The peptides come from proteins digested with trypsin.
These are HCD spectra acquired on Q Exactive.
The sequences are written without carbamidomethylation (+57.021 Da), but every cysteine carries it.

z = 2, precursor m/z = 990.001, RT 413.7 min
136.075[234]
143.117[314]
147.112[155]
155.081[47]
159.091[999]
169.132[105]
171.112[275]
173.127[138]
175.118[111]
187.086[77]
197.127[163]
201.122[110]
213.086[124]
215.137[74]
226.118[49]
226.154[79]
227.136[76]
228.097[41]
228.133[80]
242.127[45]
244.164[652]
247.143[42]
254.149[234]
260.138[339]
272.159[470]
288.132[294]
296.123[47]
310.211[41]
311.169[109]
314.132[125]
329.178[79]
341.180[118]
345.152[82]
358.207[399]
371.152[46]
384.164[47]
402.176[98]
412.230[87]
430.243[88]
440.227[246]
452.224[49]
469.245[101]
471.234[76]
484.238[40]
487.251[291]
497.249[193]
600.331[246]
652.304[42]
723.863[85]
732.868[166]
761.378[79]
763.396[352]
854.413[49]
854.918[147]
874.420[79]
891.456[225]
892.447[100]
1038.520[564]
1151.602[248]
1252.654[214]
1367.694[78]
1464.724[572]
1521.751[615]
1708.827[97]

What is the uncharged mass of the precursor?
The m/z less the proton mass (1.00728), all multiplied by 2, is 1977.987 Da.

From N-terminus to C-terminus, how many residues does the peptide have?
Residues: 17.

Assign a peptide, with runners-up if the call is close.
GITWGPDTLFQYLENPK
ID confidence: firm, 99%

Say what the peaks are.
{"imm. W": 159.09, "y_2": 244.16, "y_13": 1521.75, "y_12": 1464.72, "y_8": 1038.52, "b_3": 272.16, "y_3": 358.21, "y_6": 763.40, "internal-TW-CO": 260.14, "a_2": 143.12, "internal-TW": 288.13, "y_4": 487.25, "b_2": 171.11, "y_9": 1151.60, "y_5": 600.33, "b_4-H2O": 440.23, "imm. Y": 136.08, "b_3-H2O": 254.15, "y_7": 891.46, "y_10": 1252.65, "b_5-H2O": 497.25, "y_12 2+": 732.87, "internal-IT-H2O": 197.13, "y_1": 147.11, "internal-PDT": 314.13, "internal-PD": 213.09, "y_3-NH3": 341.18, "y_12-H2O 2+": 723.86, "internal-TWG": 345.15, "y_13 2+": 761.38, "y_2-H2O": 226.15, "y_7-NH3": 874.42, "y_2-NH3": 227.14, "internal-IT": 215.14, "y_14 2+": 854.41, "internal-PDT-H2O": 296.12, "internal-GP": 155.08, "internal-GPDT": 371.15}

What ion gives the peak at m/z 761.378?
At m/z 761.378 the ion is y_13 2+, which denotes the last 13 residues (GPDTLFQYLENPK), charge 2+.

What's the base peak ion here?
It is imm. W at m/z 159.091: the immonium ion of tryptophan.

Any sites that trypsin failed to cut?
Missed cleavages: none.

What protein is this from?
Cytochrome c domain-containing protein (TRIADDRAFT_37186, B3RNR9, Trichoplax adhaerens), residues 61 to 77.